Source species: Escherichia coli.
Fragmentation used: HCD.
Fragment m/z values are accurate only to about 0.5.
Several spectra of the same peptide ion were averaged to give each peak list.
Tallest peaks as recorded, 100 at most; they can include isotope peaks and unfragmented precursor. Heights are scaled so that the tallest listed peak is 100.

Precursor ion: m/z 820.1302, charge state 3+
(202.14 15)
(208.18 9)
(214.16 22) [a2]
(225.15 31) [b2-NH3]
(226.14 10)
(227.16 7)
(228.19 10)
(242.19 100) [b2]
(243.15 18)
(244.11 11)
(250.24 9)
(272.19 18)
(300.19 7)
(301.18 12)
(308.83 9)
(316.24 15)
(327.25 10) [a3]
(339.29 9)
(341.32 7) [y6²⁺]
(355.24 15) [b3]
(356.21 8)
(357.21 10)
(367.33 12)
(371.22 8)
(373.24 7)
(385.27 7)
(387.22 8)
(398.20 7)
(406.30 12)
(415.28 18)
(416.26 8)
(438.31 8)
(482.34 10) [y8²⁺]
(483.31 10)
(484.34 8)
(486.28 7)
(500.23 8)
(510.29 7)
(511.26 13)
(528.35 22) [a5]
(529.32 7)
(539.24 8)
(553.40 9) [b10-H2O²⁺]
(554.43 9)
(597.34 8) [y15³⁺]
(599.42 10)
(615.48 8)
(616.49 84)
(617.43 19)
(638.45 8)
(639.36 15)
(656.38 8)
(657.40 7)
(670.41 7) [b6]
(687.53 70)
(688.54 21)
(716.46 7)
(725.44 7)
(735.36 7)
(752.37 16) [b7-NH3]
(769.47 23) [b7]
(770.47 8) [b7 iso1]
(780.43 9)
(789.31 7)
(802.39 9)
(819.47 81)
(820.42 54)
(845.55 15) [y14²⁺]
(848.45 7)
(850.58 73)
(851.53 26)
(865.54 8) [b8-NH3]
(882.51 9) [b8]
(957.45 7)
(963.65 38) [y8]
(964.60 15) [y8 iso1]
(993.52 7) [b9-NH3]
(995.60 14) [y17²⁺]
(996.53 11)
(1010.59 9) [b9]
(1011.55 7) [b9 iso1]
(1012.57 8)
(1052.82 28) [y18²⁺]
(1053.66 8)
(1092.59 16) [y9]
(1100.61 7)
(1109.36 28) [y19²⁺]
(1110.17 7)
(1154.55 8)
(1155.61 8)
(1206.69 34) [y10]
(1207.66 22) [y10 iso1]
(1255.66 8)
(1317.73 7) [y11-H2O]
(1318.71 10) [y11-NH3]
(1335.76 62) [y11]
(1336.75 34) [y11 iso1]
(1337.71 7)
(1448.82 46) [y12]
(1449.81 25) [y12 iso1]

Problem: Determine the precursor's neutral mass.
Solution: A neutral mass of 2457.369 Da follows from (m/z − 1.00728) × 3.

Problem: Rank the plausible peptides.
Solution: LQINSNVLQIENEL[Label:13C(6)]YAPIRPK
Chance of being right: 99%

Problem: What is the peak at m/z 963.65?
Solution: m/z 963.65: y8, the last 8 residues (LYAPIRPK), charge 1+.

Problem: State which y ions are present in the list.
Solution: y6, y8, y9, y10, y11, y12, y14, y15, y17, y18 and y19.

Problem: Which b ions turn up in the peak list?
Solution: b2, b3, b6, b7, b8 and b9.

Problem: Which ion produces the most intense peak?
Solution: The signal at m/z 242.19 corresponds to b2, namely the first 2 residues (LQ), charge 1+.